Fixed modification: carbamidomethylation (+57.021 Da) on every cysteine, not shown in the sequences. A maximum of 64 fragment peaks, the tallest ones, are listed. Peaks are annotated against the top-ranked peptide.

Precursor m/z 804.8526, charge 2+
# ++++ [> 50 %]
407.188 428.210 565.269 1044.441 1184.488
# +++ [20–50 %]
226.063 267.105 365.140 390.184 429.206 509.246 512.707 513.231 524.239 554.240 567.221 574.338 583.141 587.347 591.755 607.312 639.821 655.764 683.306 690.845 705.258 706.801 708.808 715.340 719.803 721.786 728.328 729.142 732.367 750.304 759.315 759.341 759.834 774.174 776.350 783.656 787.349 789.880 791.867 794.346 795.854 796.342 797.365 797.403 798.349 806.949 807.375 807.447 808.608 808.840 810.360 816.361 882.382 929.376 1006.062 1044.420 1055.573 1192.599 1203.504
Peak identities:
YSN internal: 365.14
y3+: 407.19
b4+: 428.21
b9-NH3++: 513.23
b5+: 565.27
y4+: 567.22
y10++: 655.76
y11++: 719.80
b6+: 728.33
y12++: 776.35
y6+: 794.35
parent-H2O++: 795.85
parent-NH3++: 796.34
y8+: 1044.44
b10-H2O+: 1184.49
Peptide: GLQEHYSNLCMEK, toss-up, 50%; alternatively GIQEHYSNLCMEK, toss-up, 50%
Mass alone cannot separate the I and L versions.

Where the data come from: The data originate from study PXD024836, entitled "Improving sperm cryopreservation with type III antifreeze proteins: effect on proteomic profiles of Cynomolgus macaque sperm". Sample conditions: organism: Macaca fascicularis; material: sperm. Peptides were generated by digestion with trypsin. Recorded on timsTOF Pro.